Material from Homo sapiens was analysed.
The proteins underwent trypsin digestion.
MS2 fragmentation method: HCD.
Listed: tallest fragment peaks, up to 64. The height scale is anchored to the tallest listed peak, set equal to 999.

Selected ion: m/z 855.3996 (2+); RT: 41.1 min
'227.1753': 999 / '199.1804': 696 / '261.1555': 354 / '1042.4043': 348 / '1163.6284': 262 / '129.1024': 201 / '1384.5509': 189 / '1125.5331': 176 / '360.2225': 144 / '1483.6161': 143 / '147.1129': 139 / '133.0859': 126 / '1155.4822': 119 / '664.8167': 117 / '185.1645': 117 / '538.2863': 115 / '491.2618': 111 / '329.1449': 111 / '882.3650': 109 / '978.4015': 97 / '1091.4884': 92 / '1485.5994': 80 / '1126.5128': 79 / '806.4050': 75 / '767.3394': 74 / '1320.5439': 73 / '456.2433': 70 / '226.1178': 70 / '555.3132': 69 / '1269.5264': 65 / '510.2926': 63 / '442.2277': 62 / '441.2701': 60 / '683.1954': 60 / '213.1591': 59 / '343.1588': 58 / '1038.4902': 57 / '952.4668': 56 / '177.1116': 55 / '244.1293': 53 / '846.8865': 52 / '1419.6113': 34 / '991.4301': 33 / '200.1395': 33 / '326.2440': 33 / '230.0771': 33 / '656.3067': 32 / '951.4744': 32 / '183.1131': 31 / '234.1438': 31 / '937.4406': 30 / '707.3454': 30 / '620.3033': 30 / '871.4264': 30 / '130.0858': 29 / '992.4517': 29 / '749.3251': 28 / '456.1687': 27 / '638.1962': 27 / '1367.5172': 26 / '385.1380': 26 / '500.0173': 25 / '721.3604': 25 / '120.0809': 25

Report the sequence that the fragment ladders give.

Precursor at m/z 855.3996 and 2+, hence neutral mass 1708.785 Da.

For the y series, read from the C-terminus and start from water plus a proton (19.018):
y1 147.1129: +128.0951 = K
y2 261.1555: +114.0426 = N
y3 360.2225: +99.0670 = V
y4 491.2618: +131.0393 = M
y5 620.3033: +129.0415 = E
y6 767.3394: +147.0361 = M(+15.99)
y7 882.3650: +115.0256 = D
y8 1042.4043: +160.0393 = C(+57.02)
y9 1155.4822: +113.0779 = L/I
y10 1269.5264: +114.0442 = N
y11 1384.5509: +115.0245 = D
y12 1483.6161: +99.0652 = V
Subtracting the last y ion from MH+: 226.18 = a gap consistent with L/I + L/I

b ladder, read from the N-terminal end, beginning with a proton (1.007):
b2 227.1753: +226.1680 = a gap consistent with L/I + L/I
b3 326.2440: +99.0687 = V
b4 441.2701: +115.0261 = D
b5 555.3132: +114.0431 = N

From these steps alone: [226.1680 Da]VDNLC(+57.02)DM(+15.99)EMVNK. L = Leu or Ile.

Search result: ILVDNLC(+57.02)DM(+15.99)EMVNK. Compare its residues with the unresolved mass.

IL accounts for the 226.1680 gap (calc. 226.168).
The peptide's calculated mass is 1708.783 Da.

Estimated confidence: 0.99
Marked peaks:
129.10: y(1)-H2O
130.09: y(1)-NH3
147.11: y(1)
185.16: int. LV-CO
199.18: a(2)
213.16: int. LV
227.18: b(2)
230.08: int. DN
244.13: y(2)-NH3
261.16: y(2)
326.24: b(3)
329.14: int. VDN
343.16: int. DNL
360.22: y(3)
441.27: b(4)
442.23: int. LVDN
491.26: y(4)
538.29: b(5)-NH3
555.31: b(5)
620.30: y(5)
749.33: y(6)-H2O
767.34: y(6)
846.89: precursor-NH3^2
882.37: y(7)
978.40: y(8)-CH4SO
1042.40: y(8)
1091.49: y(9)-CH4SO
1155.48: y(9)
1269.53: y(10)
1367.52: y(11)-NH3
1384.55: y(11)
1483.62: y(12)